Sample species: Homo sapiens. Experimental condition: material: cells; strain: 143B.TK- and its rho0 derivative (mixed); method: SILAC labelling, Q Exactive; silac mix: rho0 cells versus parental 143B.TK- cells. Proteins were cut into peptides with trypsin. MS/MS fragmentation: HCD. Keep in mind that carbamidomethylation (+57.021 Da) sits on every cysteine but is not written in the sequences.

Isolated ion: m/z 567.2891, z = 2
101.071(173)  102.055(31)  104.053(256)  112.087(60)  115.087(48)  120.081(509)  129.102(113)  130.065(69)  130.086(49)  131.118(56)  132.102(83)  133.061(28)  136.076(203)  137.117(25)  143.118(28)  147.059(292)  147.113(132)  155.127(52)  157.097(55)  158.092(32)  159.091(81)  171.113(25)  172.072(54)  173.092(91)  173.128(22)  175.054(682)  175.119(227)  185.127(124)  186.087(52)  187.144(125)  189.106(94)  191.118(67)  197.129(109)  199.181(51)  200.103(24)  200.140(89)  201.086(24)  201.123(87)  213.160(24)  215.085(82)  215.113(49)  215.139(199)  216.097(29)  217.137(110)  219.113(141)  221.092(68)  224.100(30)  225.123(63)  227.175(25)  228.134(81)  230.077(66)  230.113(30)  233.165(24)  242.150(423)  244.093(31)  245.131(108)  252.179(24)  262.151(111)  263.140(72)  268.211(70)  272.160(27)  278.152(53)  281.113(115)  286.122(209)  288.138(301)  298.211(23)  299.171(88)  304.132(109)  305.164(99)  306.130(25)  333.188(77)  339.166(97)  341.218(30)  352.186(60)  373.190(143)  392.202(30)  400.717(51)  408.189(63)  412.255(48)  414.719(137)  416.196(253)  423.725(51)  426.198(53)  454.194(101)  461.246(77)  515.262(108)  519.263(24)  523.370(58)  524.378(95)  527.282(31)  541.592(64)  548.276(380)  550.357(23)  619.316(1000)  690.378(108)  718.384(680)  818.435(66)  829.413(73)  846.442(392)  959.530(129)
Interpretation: (carb)-MLQVASQASR
Confidence: 99%
Close rivals: none close
Calculated mass: 1132.5659 Da
Precursor mass error: -2.0 ppm
Matched intensity: 54%
Bond coverage: 9 of 9
Precursor neutral mass: 1132.564 Da
Order not shown by the fragments: none
Peak identities: y1 = 175.119, y2 = 262.151, y3 = 333.188, y4 = 461.246, y5 = 548.276, y6 = 619.316, y7 = 718.384, y8 = 846.442, y8 2+ = 423.725, y9 = 959.530, b1 = 175.054, b2 = 288.138, b3 = 416.196, b4 = 515.262, y1-NH3 = 158.092, y8-NH3 = 829.413, y8-H2O 2+ = 414.719, a1 = 147.059, VA-CO internal = 143.118, VA internal = 171.113, QA internal = 200.103, QV-CO internal = 200.140, SQ internal = 216.097, QV internal = 228.134, LQ internal = 242.150, QVA internal = 299.171, LQV internal = 341.218, LQVA internal = 412.255, immonium Q = 101.071, immonium M = 104.053, immonium R-NH3 = 112.087